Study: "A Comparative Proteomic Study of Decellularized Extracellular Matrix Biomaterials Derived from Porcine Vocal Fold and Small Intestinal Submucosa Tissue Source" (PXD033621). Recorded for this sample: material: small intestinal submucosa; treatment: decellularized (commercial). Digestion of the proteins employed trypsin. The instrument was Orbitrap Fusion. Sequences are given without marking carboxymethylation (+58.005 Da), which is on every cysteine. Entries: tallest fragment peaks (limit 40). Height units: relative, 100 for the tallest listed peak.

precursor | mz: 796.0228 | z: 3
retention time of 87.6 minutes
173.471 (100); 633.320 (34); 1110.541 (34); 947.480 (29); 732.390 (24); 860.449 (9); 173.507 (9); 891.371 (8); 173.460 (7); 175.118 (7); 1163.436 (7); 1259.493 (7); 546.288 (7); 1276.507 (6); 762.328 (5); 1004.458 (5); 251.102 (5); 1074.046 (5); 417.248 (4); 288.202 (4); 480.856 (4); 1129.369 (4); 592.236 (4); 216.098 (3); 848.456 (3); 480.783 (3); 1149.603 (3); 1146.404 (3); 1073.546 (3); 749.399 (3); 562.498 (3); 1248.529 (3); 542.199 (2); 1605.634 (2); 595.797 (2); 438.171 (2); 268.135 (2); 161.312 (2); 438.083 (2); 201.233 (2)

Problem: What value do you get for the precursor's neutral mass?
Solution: By the relation M = (m/z − 1.00728) × 3, M is 2385.047 Da.

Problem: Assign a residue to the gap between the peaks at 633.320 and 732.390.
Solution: A residue mass of 99.068, that of valine (V), matches the observed gap of 99.070.

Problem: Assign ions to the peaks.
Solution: 175.118: y1, 288.202: y2, 417.248: y3, 546.288: y4, 633.320: y5, 732.390: y6, 860.449: y7, 947.480: y8, 1110.541: y9, 592.236: b6, 1163.436: b11, 1146.404: b11-NH3, 1259.493: b12-NH3, 216.098: internal-SQ, 251.102: internal-YS

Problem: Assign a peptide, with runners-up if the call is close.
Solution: GDFSNANNNDNIYSQVSEELR (secure)

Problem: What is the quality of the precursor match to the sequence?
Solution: Error -0.1 ppm vs. calculated m/z 796.0229.

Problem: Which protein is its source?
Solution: Fibrinogen alpha chain (A0A8D1JIP8), residues 116 to 136 (not unique: other genes encoding it, 15).

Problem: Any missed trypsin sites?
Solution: None were missed.

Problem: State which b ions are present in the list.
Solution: b6 and b11.